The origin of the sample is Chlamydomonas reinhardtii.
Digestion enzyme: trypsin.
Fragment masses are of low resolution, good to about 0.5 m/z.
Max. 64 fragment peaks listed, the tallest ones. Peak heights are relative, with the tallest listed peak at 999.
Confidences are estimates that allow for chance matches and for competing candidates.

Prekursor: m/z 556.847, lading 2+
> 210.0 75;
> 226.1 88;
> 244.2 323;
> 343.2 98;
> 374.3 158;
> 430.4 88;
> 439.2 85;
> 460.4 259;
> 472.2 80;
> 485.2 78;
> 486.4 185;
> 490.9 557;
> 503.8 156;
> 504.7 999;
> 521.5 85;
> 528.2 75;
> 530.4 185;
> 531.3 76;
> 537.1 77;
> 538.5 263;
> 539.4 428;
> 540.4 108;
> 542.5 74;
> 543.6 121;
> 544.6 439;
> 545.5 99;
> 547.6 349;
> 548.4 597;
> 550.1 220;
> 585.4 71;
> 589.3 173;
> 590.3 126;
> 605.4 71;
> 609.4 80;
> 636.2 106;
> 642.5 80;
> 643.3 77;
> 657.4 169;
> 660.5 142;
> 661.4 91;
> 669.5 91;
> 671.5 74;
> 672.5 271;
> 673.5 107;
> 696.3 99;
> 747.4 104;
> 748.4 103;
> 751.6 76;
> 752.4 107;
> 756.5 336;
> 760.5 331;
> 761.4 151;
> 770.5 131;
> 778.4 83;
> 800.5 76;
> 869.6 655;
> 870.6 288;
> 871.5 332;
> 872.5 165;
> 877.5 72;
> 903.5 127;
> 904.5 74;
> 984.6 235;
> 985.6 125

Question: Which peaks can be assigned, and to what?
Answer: 244.2 y2, 343.2 y3, 669.5 y6, 800.5 y7, 871.5 y8, 984.6 y9, 671.5 b6, 770.5 b7, 869.6 b8, 226.1 y2-18, 752.4 b7-18, 547.6 parent-18^2, 870.6 b8 iso1, 872.5 y8 iso1, 985.6 y9 iso1

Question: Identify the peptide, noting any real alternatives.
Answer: KLAMQVVVPK
Confidence in the match: confident, 99%
Runners-up: none

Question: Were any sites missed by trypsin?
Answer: Yes, 1: after K1.

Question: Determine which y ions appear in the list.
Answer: y2, y3, y6, y7, y8 and y9.

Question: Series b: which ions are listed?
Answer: b6, b7 and b8.

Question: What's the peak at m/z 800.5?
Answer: It is y7 at m/z 800.5: the last 7 residues (MQVVVPK), charge 1+.